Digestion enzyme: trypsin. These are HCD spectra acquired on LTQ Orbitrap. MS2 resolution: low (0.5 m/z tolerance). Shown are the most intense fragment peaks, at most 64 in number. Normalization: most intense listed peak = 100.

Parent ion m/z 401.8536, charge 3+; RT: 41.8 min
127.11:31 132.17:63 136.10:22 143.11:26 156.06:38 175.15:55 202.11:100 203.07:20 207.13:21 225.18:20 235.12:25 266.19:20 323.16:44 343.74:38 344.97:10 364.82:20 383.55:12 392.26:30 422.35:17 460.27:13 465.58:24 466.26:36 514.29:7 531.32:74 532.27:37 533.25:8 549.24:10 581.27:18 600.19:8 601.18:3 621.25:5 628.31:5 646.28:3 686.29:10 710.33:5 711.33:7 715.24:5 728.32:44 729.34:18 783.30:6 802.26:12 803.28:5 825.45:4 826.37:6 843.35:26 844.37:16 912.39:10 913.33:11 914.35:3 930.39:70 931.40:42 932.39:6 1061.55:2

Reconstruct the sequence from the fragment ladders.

The precursor sits at m/z 401.8536 with charge 3+, so the neutral mass is 1202.539 Da.

y ladder, read from the C-terminal end, beginning with water plus a proton (19.018):
y? 466.26: +447.24 = unidentified residues
y? 581.27: +115.01 = D
y? 728.32: +147.05 = F
y? 843.35: +115.03 = D
y? 930.39: +87.04 = S
y? 1061.55: +131.16 = M
MH+ - last y ion: 142.00 = a gap consistent with A + A

Result: [142.00]MSDFD[447.24], incomplete where a mass is shown.

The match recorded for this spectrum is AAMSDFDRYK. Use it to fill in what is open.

Gap 142.00 -> AA (142.074)
Gap 447.24 -> RYK (447.259)
Its calculated mass is 1202.539 Da, and the precursor gives 1202.539.

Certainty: 99%
Peak assignments:
m/z 466.26: y3 +RYK
m/z 581.27: y4 +D
m/z 728.32: y5 +F
m/z 364.82: y5 2+
m/z 843.35: y6 +D
m/z 422.35: y6 2+
m/z 930.39: y7 +S
m/z 465.58: y7 2+
m/z 1061.55: y8 +M
m/z 531.32: y8 2+
m/z 143.11: b2 +AA
m/z 710.33: y5-H2O
m/z 711.33: y5-NH3
m/z 825.45: y6-H2O
m/z 826.37: y6-NH3
m/z 912.39: y7-H2O
m/z 913.33: y7-NH3
m/z 136.10: Imm-Y
m/z 729.34: y5 iso1
m/z 844.37: y6 iso1
m/z 914.35: y7-NH3 iso1
m/z 931.40: y7 iso1